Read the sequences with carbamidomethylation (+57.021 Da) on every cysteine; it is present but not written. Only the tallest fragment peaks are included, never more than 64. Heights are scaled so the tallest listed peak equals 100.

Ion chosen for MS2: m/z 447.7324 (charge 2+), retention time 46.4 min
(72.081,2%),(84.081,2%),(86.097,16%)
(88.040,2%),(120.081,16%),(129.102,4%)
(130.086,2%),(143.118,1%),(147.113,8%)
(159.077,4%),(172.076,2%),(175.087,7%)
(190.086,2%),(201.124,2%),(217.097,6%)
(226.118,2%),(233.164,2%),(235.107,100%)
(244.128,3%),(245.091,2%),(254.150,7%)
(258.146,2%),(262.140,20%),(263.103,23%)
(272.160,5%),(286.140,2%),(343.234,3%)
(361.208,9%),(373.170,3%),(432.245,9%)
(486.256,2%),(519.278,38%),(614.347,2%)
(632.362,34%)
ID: DFLSAVDK
P(correct): 99%
Chemical formula: C40H63N9O14
Theoretical neutral mass: 893.4494 Da
Mass error: +0.9 ppm
Matched intensity: 92%
Bond coverage: 6 of 7
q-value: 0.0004
Species: Sordaria macrospora
Fragment annotation:
72.08	immonium V
84.08	immonium K-NH3
86.10	immonium L/I
88.04	a1
120.08	immonium F
129.10	y1-H2O
130.09	y1-NH3
147.11	y1
159.08	internal SA
201.12	internal LS
235.11	a2
244.13	y2-H2O
245.09	b2-H2O
254.15	internal LSA-H2O
258.15	internal SAV
262.14	y2
263.10	b2
272.16	internal LSA
286.14	internal AVD
361.21	y3
373.17	internal SAVD
432.25	y4
519.28	y5
614.35	y6-H2O
632.36	y6

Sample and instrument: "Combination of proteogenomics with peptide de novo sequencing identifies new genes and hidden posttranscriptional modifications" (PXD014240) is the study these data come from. The biological material was derived from Sordaria macrospora. Recorded for this sample: strain: R19027 (wild type); genotype: wild type; genome: PRJNA391581; material: mycelium; time: 7 days; medium: BMM liquid medium; method: trypsin digestion, pH 8. Enzymatic digestion was performed using trypsin.